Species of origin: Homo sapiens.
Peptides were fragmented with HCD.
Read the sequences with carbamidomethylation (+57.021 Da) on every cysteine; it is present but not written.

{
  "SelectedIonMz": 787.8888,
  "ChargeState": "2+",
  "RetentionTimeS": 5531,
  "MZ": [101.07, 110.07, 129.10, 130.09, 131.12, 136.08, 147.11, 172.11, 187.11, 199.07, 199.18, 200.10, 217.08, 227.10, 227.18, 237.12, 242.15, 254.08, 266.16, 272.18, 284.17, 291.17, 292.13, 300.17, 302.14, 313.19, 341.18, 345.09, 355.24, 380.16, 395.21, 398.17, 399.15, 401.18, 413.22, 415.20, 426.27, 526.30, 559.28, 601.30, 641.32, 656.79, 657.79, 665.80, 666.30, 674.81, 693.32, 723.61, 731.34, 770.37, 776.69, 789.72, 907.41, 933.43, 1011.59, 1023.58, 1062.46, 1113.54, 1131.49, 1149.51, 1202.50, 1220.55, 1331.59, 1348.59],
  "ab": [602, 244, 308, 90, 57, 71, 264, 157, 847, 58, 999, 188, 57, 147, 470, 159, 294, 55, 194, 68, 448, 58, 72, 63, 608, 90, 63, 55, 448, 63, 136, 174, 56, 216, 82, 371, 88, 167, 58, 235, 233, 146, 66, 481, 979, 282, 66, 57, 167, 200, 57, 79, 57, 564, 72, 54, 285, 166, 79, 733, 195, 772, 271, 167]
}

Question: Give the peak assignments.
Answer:
101.07 → imm(Q)
110.07 → imm(H)
129.10 → y1-H2O
130.09 → y1-NH3
136.08 → imm(Y)
147.11 → y1
172.11 → internal-QA-CO
199.07 → internal-SE-H2O
199.18 → a2
200.10 → internal-QA
217.08 → internal-SE
227.18 → b2
242.15 → internal-LQ
266.16 → y2-H2O
284.17 → y2
313.19 → internal-LQA
355.24 → b3
395.21 → y3-H2O
413.22 → y3
426.27 → b4
526.30 → y4
641.32 → y5
665.80 → y11-H2O 2+
666.30 → y11-NH3 2+
674.81 → y11 2+
731.34 → y12 2+
770.37 → y6
933.43 → y7
1062.46 → y8
1131.49 → y9-H2O
1149.51 → y9
1220.55 → y10
1331.59 → y11-NH3
1348.59 → y11

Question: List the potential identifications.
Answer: ILQASEYEDLEHK [0.99]

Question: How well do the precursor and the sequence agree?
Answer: m/z (calc) = 787.8885; error = +0.4 ppm.